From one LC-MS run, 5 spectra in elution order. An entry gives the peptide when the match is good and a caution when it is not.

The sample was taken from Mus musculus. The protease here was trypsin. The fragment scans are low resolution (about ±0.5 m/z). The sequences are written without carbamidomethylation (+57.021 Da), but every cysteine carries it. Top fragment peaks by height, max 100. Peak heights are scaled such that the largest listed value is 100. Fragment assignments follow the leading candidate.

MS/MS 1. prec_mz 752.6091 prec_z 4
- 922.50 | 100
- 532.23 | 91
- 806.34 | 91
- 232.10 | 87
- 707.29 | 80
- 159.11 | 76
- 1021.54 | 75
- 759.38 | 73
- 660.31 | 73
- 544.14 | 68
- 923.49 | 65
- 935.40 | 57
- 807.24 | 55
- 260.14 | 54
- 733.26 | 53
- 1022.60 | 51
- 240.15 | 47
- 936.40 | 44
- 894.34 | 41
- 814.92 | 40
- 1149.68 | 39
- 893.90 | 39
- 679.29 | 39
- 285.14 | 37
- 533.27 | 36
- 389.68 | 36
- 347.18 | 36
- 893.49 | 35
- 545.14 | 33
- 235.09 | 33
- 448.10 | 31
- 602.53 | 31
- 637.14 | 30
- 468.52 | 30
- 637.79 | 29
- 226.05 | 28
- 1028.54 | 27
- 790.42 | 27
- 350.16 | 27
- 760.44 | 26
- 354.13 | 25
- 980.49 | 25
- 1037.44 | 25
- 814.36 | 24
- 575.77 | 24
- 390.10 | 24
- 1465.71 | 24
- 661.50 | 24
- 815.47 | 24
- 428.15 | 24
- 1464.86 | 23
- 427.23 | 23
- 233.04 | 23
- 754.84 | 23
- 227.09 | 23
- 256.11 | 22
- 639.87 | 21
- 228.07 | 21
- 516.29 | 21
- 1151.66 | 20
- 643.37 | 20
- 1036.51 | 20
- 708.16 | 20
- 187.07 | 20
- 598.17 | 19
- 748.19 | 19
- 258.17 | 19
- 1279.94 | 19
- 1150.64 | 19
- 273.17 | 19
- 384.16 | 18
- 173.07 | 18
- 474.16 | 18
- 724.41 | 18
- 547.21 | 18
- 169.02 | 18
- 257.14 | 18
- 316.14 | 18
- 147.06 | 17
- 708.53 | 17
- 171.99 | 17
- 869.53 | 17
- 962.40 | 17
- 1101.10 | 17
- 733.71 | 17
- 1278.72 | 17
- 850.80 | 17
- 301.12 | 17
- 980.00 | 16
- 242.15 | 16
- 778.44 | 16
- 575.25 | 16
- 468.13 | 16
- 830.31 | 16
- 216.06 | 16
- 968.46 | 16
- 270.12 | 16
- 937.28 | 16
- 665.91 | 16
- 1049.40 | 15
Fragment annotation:
147.06  y(1)
260.14  y(2)
347.18  y(3)
532.23  y(5)
660.31  y(6)
759.38  y(7)
922.50  y(8)
1021.54  y(9)
1149.68  y(10)
1278.72  y(11)
639.87  y(11)++
1464.86  y(12)
733.26  y(12)++
814.92  y(13)++
893.90  y(15)++
1036.51  y(18)++
1101.10  y(19)++
544.14  b(4)
707.29  b(5)
354.13  b(5)++
806.34  b(6)
935.40  b(7)
468.52  b(7)++
1049.40  b(8)
232.10  a(2)
242.15  y(2)-H2O or b(2)-H2O
159.11  immonium W
533.27  y(5) isotope
545.14  b(4) isotope
661.50  y(6) isotope
708.16  b(5) isotope
760.44  y(7) isotope
807.24  b(6) isotope
923.49  y(8) isotope
936.40  b(7) isotope
1022.60  y(9) isotope
1465.71  y(12) isotope
Call: CVFHYVENGDSAYWEKVYVQGQSLK picked at isotope +1
Assignment confidence: 99%
Taxon: Mus musculus

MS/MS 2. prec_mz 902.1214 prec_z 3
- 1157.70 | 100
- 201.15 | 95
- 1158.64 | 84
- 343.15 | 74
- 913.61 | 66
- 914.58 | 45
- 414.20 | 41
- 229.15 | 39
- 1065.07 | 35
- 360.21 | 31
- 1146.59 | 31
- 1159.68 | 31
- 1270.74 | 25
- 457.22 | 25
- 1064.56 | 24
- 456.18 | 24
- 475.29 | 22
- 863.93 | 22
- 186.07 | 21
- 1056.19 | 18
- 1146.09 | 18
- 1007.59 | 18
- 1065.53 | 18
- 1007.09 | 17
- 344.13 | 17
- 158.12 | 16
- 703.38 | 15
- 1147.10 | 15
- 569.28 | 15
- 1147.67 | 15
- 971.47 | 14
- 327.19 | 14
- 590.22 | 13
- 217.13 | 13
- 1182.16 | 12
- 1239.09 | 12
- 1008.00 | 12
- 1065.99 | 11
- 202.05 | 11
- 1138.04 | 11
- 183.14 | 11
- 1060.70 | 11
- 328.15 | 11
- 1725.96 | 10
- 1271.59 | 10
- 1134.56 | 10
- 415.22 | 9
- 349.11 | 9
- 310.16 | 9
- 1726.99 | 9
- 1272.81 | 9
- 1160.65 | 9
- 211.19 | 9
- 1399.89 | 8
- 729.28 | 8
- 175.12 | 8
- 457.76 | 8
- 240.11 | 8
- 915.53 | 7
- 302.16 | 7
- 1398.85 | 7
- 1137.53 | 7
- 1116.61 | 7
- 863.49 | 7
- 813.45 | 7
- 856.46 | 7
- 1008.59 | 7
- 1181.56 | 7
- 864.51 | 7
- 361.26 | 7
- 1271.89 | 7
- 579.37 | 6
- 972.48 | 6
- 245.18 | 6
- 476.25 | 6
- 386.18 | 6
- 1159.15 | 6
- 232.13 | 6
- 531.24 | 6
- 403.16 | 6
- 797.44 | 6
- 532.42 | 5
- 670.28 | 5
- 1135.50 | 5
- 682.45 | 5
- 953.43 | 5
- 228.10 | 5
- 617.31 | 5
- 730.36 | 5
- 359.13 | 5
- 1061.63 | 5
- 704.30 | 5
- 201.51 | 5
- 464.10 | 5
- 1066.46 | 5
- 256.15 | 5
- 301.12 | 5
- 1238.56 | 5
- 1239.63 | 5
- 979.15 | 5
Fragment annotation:
175.12  y(1)
232.13  y(2)
360.21  y(3)
475.29  y(4)
590.22  y(5)
703.38  y(6)
913.61  y(8)
1060.70  y(9)
1157.70  y(10)
579.37  y(10)++
1270.74  y(11)
1398.85  y(12)
1725.96  y(15)
863.49  y(15)++
1007.09  y(18)++
1064.56  y(19)++
1146.09  y(20)++
1181.56  y(21)++
1239.09  y(22)++
229.15  b(2)
343.15  b(3)
414.20  b(4)
158.12  y(1)-NH3
211.19  b(2)-H2O
201.15  a(2)
386.18  a(4)
457.22  y(4)-H2O or y(8)++
361.26  y(3) isotope
415.22  b(4) isotope
476.25  y(4) isotope
704.30  y(6) isotope
914.58  y(8) isotope
1061.63  y(9) isotope
1158.64  y(10) isotope
1271.59  y(11) isotope
1726.99  y(15) isotope
Call: DINAYN(deam)GETPTEKLPFPIIDDKGR
Assignment confidence: 35%

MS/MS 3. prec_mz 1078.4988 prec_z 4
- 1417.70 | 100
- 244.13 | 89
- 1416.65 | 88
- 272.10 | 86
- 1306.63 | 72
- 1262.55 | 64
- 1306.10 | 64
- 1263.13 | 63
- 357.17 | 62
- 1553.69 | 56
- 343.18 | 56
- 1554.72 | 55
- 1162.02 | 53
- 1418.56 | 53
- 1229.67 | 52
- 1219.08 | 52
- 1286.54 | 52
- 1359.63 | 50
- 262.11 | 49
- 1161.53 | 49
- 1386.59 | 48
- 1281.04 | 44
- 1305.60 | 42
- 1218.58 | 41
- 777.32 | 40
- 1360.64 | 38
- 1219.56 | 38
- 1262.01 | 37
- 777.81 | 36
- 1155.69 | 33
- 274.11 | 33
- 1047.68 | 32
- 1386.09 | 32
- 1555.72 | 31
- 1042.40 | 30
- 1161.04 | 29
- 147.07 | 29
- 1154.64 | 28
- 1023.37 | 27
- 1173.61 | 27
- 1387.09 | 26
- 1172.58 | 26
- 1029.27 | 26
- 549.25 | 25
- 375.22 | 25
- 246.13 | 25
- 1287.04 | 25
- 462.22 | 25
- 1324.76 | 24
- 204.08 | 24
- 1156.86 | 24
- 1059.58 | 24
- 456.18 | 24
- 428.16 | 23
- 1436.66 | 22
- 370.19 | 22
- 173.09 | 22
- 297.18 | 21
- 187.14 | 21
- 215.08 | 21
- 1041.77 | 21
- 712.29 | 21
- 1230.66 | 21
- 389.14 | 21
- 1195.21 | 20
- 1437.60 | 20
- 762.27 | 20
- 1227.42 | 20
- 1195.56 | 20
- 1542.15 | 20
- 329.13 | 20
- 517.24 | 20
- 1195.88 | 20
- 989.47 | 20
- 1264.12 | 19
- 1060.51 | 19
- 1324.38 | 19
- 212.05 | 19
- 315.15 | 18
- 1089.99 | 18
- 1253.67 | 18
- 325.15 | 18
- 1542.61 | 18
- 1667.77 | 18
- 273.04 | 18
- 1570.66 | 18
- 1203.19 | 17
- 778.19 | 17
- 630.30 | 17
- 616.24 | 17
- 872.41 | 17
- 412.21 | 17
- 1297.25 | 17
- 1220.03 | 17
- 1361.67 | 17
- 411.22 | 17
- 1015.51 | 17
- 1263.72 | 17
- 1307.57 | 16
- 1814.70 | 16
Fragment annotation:
147.07  y(1)
262.11  y(2)
375.22  y(3)
462.22  y(4)
549.25  y(5)
712.29  y(6)
872.41  y(7)
1360.64  y(11)
1417.70  y(12)
1554.72  y(13)
1667.77  y(14)
989.47  y(16)++
1162.02  y(20)++
1218.58  y(21)++
1262.55  y(22)++
1305.60  y(23)++
1386.09  y(24)++
1542.15  y(27)++
1570.66  y(28)++
215.08  b(2)
272.10  b(3)
343.18  b(4)
456.18  b(5)
616.24  b(6)
1059.58  b(10)
1172.58  b(11)
1229.67  b(12)
325.15  b(4)-H2O
1154.64  b(11)-H2O
187.14  a(2)
244.13  a(3)
315.15  a(4)
1060.51  b(10) isotope
1230.66  b(12) isotope
1361.67  y(11) isotope
1418.56  y(12) isotope
1555.72  y(13) isotope
Call: VDGALCLDKSLGPNTCSSNGSSLYFIHGPN(deam)LYCYSSIDK
Assignment confidence: 75%
Not ruled out: VDGALCLDKSLGPNTCSSN(deam)GSSLYFIHGPNLYCYSSIDK (10%)
The doubt is over which residue is modified.
Taxon: Mus musculus

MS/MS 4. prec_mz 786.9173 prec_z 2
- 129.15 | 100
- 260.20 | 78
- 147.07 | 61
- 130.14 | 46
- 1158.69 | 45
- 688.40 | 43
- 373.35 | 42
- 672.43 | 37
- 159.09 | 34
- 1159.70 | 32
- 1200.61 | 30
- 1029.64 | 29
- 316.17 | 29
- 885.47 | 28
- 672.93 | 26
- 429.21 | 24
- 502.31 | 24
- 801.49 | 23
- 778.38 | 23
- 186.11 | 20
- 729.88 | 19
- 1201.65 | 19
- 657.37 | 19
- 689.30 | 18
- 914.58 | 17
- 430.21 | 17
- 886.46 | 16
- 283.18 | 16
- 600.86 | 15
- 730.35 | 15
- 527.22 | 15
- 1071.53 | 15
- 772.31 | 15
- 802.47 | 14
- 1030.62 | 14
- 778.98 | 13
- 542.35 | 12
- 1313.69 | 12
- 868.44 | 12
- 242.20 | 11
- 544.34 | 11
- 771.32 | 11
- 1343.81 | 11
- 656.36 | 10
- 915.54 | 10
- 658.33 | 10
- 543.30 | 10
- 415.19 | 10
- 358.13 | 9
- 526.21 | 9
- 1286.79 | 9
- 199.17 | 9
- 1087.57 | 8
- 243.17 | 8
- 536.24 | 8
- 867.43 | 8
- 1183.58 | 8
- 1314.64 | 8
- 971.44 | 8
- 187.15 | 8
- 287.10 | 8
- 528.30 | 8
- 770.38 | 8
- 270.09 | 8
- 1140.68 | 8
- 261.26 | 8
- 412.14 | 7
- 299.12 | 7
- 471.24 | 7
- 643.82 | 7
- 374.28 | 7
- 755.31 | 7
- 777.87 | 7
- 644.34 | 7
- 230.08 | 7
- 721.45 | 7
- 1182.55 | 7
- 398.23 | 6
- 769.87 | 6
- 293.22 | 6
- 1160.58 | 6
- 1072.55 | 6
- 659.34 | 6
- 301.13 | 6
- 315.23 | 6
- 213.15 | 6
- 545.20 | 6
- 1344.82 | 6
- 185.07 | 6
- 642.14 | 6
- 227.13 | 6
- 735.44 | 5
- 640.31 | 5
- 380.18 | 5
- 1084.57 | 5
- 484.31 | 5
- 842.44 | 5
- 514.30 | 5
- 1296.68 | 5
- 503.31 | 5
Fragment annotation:
147.07  y(1)
260.20  y(2)
373.35  y(3)
502.31  y(4)
688.40  y(5)
801.49  y(6)
914.58  y(7)
1029.64  y(8)
1158.69  y(9)
1286.79  y(10)
643.82  y(10)++
1343.81  y(11)
672.43  y(11)++
729.88  y(12)++
230.08  b(2)
287.10  b(3)
415.19  b(4)
544.34  b(5)
772.31  b(7)
885.47  b(8)
1071.53  b(9)
536.24  b(9)++
1200.61  b(10)
600.86  b(10)++
1313.69  b(11)
657.37  b(11)++
129.15  y(1)-H2O
242.20  y(2)-H2O
484.31  y(4)-H2O
1140.68  y(9)-H2O
213.15  b(2)-NH3
270.09  b(3)-NH3
398.23  b(4)-NH3
526.21  b(5)-H2O
527.22  b(5)-NH3
755.31  b(7)-NH3
867.43  b(8)-H2O
868.44  b(8)-NH3
1182.55  b(10)-H2O
1183.58  b(10)-NH3
1296.68  b(11)-NH3
777.87  precursor-H2O++
159.09  immonium W
374.28  y(3) isotope
503.31  y(4) isotope
689.30  y(5) isotope
802.47  y(6) isotope
886.46  b(8) isotope
915.54  y(7) isotope
1030.62  y(8) isotope
1072.55  b(9) isotope
1159.70  y(9) isotope
1201.65  b(10) isotope
1314.64  b(11) isotope
1344.82  y(11) isotope
Call: NN(deam)GKEDLIWEILK
Assignment confidence: 98%
Taxon: Mus musculus

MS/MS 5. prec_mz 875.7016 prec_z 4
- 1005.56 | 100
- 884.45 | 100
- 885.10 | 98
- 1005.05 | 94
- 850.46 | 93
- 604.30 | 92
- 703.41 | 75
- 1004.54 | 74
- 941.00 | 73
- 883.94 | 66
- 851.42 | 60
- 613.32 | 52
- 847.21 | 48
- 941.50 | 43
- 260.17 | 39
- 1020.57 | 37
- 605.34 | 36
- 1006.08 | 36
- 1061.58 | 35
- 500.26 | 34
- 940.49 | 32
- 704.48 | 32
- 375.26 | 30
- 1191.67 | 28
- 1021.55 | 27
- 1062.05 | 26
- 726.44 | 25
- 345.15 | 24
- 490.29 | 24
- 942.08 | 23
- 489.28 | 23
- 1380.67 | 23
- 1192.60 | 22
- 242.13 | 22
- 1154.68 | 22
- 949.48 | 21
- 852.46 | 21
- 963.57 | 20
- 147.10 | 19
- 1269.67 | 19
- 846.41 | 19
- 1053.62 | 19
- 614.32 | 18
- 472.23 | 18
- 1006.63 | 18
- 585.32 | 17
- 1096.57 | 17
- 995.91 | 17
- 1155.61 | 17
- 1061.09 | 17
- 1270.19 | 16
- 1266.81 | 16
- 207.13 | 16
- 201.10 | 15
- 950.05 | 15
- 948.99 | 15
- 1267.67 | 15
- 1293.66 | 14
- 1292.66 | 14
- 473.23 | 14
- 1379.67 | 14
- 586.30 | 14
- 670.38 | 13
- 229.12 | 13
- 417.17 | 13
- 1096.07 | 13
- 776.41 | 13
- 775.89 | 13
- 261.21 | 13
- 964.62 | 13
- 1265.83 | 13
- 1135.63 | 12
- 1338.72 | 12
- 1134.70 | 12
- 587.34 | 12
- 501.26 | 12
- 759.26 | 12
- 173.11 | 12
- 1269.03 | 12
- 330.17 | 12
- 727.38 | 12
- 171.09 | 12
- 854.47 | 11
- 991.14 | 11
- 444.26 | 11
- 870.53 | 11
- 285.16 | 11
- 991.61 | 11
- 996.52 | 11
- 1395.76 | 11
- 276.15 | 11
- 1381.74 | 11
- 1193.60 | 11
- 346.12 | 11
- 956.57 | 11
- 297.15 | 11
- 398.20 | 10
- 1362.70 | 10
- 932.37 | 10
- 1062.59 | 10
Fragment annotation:
147.10  y(1)
260.17  y(2)
375.26  y(3)
490.29  y(4)
604.30  y(5)
703.41  y(6)
850.46  y(7)
963.57  y(8)
1020.57  y(9)
1134.70  y(10)
1191.67  y(11)
1292.66  y(12)
1379.67  y(13)
500.26  b(4)
613.32  b(5)
726.44  b(6)
854.47  b(7)
1338.72  b(11)
883.94  b(15)++
940.49  b(16)++
1061.09  b(18)++
1362.70  y(13)-NH3
345.15  b(3)-H2O
207.13  a(2)
585.32  a(5)
1154.68  a(10)
472.23  y(4)-H2O or a(4)
1004.54  b(17)++ or b(27)+++
501.26  b(4) isotope
605.34  y(5) isotope
614.32  b(5) isotope
704.48  y(6) isotope
727.38  b(6) isotope
851.42  y(7) isotope
964.62  y(8) isotope
1021.55  y(9) isotope
1192.60  y(11) isotope
1293.66  y(12) isotope
Call: SFQHLLQTLNRPDSELQLSTGNGLFVNN(deam)DLK
Assignment confidence: 70%
Not ruled out: SFQHLLQTLNRPDSELQLSTGNGLFVN(deam)NDLK (30%)
The doubt is over which residue is modified.